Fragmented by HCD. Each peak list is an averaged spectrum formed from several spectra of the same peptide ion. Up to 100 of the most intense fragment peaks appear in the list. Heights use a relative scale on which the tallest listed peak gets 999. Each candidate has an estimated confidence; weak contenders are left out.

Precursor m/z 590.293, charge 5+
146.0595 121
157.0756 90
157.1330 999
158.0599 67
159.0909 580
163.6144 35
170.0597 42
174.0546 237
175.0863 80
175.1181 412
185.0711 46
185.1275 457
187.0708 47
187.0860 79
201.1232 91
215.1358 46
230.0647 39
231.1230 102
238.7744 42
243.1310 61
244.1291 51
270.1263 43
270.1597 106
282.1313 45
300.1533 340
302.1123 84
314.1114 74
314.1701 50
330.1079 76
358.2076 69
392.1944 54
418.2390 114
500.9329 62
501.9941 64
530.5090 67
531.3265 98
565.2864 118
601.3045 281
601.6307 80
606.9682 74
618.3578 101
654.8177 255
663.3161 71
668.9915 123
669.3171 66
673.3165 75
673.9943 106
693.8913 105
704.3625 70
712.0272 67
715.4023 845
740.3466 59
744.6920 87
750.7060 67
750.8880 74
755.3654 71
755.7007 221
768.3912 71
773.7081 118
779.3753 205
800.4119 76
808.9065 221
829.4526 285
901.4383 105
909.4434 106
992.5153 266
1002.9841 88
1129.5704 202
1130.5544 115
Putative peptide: ALEW[Oxidation]LADIWWDDK[Oxidation]K[Oxidation]HYNPSLKDR, speculative, 30% or ALEWLADIW[Oxidation]WDDK[Oxidation]K[Oxidation]HYNPSLKDR, speculative, 30% or ALEWLADIWW[Oxidation]DDK[Oxidation]K[Oxidation]HYNPSLKDR, speculative, 30%
The fragments leave the site open.
Fragment annotation for the first candidate:
175.1181,y1
418.2390,y3
531.3265,y4
618.3578,y5
715.4023,y6
358.2076,y6²⁺
829.4526,y7
992.5153,y8
1129.5704,y9
565.2864,y9²⁺
673.9943,y15³⁺
773.7081,y18³⁺
185.1275,b2
314.1701,b3
606.9682,b14³⁺
157.1330,a2
187.0708,int. AD
201.1232,int. SL
215.1358,int. LE-CO
243.1310,int. LE
244.1291,int. KD
300.1533,int. LAD
302.1123,int. WD
159.0909,Imm-W